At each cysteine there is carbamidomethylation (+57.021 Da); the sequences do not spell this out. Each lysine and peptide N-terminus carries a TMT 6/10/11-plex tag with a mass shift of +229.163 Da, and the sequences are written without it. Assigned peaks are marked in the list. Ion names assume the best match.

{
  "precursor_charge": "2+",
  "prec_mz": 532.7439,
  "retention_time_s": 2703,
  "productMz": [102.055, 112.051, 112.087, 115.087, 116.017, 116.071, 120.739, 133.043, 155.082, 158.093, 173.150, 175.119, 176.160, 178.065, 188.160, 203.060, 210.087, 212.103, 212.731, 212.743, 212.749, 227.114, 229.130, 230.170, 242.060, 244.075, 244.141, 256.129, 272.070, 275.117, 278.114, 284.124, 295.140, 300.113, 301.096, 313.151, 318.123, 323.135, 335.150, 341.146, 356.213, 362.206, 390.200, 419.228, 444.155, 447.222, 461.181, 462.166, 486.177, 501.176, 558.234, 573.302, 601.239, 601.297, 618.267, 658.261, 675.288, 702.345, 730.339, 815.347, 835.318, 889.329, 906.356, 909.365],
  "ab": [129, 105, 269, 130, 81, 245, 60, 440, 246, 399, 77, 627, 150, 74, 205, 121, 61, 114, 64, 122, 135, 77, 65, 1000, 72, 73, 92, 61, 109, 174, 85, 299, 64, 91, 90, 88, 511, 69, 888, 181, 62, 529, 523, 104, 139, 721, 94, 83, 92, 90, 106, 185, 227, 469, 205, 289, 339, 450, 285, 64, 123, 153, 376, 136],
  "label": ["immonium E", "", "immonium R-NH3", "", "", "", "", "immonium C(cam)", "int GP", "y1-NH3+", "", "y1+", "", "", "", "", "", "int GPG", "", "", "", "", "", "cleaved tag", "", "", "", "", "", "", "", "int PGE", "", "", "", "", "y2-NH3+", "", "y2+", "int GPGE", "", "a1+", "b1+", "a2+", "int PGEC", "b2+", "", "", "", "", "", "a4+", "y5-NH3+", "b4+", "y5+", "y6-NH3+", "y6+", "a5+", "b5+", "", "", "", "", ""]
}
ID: CGPGECR, 95%
Elemental formula: C38[13C]4H70N13[15N]O14S2; Precursor error: -0.9 ppm; Share of listed intensity explained: 69%; Source protein: Cofilin/actin-depolymerizing factor homolog (tsr, P45594); Location: 59-65; Neutral mass: 1063.473 Da

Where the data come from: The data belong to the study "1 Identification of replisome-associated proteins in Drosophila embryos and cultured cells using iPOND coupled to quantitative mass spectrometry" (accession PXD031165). Species of origin: Drosophila melanogaster. Experimental condition: material: whole embryos; time: 3-5 h after egg laying (post-MZT); extract: iPOND streptavidin pull-down of EdU-labelled nascent chromatin; multiplexed conditions: EdU pulse and thymidine chase replicates. The sample was digested using trypsin. Precursor fragmentation: HCD.